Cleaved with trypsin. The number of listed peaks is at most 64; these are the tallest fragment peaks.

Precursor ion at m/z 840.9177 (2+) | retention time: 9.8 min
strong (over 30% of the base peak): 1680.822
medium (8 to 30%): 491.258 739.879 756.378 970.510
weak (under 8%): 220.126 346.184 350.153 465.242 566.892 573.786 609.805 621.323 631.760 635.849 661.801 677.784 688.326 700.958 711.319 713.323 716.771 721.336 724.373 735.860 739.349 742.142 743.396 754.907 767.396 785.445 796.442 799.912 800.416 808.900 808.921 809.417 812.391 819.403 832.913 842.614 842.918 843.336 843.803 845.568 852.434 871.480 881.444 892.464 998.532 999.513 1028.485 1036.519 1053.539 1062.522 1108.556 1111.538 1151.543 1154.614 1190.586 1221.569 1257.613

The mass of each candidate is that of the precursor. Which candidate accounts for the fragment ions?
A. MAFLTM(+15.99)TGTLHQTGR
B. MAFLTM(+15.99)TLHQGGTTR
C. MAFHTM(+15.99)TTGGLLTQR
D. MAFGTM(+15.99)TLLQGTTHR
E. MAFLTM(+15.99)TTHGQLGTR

Choose B, MAFLTM(+15.99)TLHQGGTTR. Matched b and y ions stand at 5 for A, 9 for B, 2 for C, 2 for D and 5 for E.

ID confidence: 0.99
Fragment ions: 350.15 (b3) | 491.26 (y5) | 609.81 (y11++) | 711.32 (b6) | 739.35 (y7-NH3) | 739.88 (y13++) | 756.38 (y7) | 808.92 (parent-CH4SO++) | 809.42 (parent-CH4SO++ 13C) | 852.43 (y8-NH3) | 970.51 (y9) | 1062.52 (b9) | 1190.59 (b10) | 1680.82 (parent)